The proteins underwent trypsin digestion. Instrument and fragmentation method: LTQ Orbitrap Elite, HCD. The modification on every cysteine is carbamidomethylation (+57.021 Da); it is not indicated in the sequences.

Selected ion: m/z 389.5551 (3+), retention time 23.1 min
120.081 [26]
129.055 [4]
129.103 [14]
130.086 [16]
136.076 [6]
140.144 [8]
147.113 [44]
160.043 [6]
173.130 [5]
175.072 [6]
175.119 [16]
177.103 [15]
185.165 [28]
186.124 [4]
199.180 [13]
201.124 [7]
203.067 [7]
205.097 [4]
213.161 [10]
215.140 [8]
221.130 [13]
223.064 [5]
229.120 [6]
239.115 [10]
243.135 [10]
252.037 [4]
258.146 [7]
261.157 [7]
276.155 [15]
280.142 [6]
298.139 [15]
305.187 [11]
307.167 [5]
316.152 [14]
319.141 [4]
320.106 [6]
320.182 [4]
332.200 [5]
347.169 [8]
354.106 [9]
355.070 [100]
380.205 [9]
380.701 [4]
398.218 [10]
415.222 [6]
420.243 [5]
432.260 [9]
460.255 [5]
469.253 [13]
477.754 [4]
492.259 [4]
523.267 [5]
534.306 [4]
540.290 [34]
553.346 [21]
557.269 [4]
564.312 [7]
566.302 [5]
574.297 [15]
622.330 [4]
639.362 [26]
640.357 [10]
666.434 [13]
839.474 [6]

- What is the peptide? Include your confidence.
  VLDSLVAAHNK
Conf.: 99%

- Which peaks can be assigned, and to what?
  147.113 (y_1); 261.157 (y_2); 398.218 (y_3); 469.253 (y_4); 540.290 (y_5); 639.362 (y_6); 320.182 (y_6++); 839.474 (y_8); 420.243 (y_8++); 477.754 (y_9++); 534.306 (y_10++); 213.161 (b_2); 415.222 (b_4); 129.103 (y_1-H2O); 130.086 (y_1-NH3); 380.205 (y_3-H2O); 523.267 (y_5-NH3); 622.330 (y_6-NH3); 185.165 (a_2); 280.142 (internal AAH); 298.139 (internal LDS-H2O); 316.152 (internal LDS)